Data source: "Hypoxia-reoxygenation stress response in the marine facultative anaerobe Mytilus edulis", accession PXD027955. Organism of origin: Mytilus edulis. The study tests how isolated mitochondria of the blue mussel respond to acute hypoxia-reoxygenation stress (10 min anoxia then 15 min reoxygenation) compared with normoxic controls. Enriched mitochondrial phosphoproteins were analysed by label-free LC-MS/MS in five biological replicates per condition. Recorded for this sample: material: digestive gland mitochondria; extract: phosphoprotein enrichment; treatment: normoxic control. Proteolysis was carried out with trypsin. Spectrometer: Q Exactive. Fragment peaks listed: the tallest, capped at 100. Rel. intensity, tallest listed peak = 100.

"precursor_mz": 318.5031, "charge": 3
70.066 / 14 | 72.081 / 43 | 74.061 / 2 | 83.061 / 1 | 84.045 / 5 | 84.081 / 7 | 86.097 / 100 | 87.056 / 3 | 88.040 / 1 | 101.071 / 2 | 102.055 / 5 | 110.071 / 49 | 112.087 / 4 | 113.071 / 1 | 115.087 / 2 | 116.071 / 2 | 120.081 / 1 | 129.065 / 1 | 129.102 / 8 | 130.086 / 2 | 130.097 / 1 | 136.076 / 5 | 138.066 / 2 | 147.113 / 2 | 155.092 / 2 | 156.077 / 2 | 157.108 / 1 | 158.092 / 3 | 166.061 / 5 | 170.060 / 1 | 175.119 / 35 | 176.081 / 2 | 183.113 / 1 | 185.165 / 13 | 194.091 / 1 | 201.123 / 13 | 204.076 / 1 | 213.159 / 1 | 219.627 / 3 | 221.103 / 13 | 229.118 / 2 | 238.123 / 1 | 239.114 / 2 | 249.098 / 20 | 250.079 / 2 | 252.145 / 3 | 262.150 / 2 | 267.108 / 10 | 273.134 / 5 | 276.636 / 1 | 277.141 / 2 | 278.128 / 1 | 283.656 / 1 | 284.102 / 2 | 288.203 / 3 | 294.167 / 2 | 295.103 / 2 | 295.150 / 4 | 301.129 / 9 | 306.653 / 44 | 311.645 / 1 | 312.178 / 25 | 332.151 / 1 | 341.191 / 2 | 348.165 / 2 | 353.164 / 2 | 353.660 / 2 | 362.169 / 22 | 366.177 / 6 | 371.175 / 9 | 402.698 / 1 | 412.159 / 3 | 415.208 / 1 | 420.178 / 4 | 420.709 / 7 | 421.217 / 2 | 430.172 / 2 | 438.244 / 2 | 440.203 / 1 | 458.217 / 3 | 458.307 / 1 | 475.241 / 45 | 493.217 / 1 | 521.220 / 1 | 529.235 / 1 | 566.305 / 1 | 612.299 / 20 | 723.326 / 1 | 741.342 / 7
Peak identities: Imm-L/I = 86.097 | Imm-H = 110.071 | y3 = 475.241 | y4++ = 306.653 | Imm-V = 72.081 | y1 = 175.119 | y2 = 312.178 | y5-H2O++ = 362.169 | y4 = 612.299 | int EH-H2O = 249.098 | a2 = 185.165 | int VE-CO = 201.123 | int EH = 267.108 | int HY = 301.129 | y5++ = 371.175 | y5 = 741.342 | y6++ = 420.709 | int VEH = 366.177 | Imm-E = 102.055 | int HY-CO = 273.134 | Imm-E-H2O = 84.045 | Imm-Y = 136.076 | y2-NH3 = 295.150 | Imm-R-NH3 = 112.087 | y3-NH3 = 458.217 | y1-NH3 = 158.092 | int EHY-H2O = 412.159 | int VE = 229.118 | y2-H2O = 294.167 | int EH-CO = 239.114 | int EHY = 430.172 | int VEH-H2O = 348.165 | y3++ = 238.123 | y5-H2O = 723.326 | b2 = 213.159 | y1-H2O = 157.108
Proposed peptide: LVEHYHR 99%
Mods: none | Formula: C43H64N14O11 | Monoisotopic mass: 952.4879 Da | Share of listed intensity explained: 81% | Measured neutral mass: 952.487 Da | Stretches of unproven order: none